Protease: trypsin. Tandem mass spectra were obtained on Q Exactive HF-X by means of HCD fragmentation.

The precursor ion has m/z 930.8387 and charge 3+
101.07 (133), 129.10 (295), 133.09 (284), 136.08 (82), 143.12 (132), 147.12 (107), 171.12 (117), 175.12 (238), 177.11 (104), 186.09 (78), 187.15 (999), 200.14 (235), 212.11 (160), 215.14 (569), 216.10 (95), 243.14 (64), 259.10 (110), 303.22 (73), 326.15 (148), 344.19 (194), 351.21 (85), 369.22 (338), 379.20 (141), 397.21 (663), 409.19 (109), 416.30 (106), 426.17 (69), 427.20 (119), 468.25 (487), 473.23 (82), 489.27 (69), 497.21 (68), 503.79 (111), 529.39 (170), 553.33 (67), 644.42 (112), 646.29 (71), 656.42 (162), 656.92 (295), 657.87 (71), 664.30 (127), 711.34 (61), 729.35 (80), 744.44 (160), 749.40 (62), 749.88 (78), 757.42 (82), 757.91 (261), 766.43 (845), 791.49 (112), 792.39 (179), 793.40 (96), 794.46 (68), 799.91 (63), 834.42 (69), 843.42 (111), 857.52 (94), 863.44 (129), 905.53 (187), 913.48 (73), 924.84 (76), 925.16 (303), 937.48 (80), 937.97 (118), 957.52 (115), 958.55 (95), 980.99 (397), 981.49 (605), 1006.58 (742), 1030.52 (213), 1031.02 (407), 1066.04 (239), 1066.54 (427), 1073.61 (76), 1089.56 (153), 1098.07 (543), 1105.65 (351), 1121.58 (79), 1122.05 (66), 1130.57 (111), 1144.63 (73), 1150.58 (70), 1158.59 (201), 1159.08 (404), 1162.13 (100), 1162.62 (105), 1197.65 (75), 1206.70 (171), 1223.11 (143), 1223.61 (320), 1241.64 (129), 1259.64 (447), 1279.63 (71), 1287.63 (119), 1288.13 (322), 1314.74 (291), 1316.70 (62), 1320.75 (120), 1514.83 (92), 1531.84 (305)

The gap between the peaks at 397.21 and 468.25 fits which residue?
With a residue mass of 71.04, alanine (A) matches the gap of 71.04.

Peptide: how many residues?
25 residues in total.

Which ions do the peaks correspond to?
y1 +R 175.12, y2 +K 303.22, y3 +L 416.30, y4 +I 529.39, y5 +D 644.42, y6 +F 791.49, y7 +N 905.53, y8 +T 1006.58, y8²⁺ 503.79, y9 +V 1105.65, y9²⁺ 553.33, y10 +T 1206.70, y11 +N 1320.75, y13 +PN 1531.84, y13²⁺ 766.43, y19²⁺ 1098.07, y20²⁺ +K 1162.13, y21²⁺ +A 1197.65, b4 397.21, b5 +A 468.25, b8 +KPT 794.46, b9 +Y 957.52, b12 +SSQ 1259.64, b16²⁺ 843.42, y3-NH3²⁺ 200.14, y13-NH3 1514.83, y13-H2O²⁺ 757.42, y13-NH3²⁺ 757.91, y19-NH3²⁺ 1089.56, b4-H2O 379.20, b12-H2O 1241.64, b16-H2O²⁺ 834.42, a4 369.22, p-NH3³⁺ 925.16, internal SQPN 427.20, internal PTYSSQ 664.30, immonium Q 101.07, immonium Y 136.08

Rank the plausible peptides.
[Gln->pyro-Glu]-QATIAKPTYSSQPNNTVTNFDILKR
Confidence in the match: 0.90